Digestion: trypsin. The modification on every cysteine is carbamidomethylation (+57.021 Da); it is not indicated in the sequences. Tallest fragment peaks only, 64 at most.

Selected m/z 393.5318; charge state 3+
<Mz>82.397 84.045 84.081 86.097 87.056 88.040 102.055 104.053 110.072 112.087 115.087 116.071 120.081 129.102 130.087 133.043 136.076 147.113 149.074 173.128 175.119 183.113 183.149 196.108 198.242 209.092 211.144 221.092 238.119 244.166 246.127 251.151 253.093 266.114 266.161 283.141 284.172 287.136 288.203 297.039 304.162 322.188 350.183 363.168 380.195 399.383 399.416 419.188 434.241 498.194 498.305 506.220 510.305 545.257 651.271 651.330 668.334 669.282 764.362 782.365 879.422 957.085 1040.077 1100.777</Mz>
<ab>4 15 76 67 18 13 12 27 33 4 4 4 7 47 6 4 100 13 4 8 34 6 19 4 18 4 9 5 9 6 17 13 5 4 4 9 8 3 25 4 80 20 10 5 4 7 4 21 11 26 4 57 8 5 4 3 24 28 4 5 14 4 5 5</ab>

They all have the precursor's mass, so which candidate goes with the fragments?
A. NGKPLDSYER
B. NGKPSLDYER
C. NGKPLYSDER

Option C.

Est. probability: 99%
Annotated peaks: 84.05 immonium E-H2O, 84.08 immonium K-NH3, 86.10 immonium L/I, 87.06 a(1), 88.04 immonium D, 102.06 immonium E, 112.09 immonium R-NH3, 136.08 immonium Y, 175.12 y(1), 183.15 PL-CO internal, 211.14 PL internal, 283.14 b(3)-NH3, 287.14 y(2)-NH3, 304.16 y(2), 380.20 b(4)-NH3, 419.19 y(3), 506.22 y(4), 510.31 b(5), 651.27 y(5)-H2O, 669.28 y(5), 764.36 y(6)-H2O, 782.37 y(6), 879.42 y(7)